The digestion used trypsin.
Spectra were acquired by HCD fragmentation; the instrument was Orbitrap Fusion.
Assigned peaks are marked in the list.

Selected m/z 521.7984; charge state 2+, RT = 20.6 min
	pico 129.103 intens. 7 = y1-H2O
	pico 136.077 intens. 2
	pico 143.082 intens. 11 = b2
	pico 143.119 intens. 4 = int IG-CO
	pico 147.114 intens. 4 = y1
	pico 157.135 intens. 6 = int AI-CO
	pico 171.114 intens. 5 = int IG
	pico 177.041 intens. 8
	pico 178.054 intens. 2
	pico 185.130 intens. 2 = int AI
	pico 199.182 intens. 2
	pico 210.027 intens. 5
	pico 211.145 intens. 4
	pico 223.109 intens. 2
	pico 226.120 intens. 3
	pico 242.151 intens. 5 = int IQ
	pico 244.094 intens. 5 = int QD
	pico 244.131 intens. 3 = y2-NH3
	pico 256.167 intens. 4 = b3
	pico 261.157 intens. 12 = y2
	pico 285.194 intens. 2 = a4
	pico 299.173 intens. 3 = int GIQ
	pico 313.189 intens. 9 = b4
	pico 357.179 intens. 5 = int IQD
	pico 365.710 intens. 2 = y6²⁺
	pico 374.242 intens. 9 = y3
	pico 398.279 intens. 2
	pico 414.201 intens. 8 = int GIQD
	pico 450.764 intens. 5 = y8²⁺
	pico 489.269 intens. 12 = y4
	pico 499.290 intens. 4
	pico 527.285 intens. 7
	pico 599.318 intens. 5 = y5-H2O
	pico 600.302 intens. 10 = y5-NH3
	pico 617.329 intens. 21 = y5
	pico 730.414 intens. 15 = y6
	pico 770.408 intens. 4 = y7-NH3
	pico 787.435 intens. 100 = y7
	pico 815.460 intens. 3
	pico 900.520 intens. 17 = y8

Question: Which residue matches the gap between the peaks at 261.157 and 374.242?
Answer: gap=113.085; residue=leucine or isoleucine (L/I); residue mass=113.084

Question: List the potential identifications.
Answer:
- AAIGIQDLNK (very strong, 99%)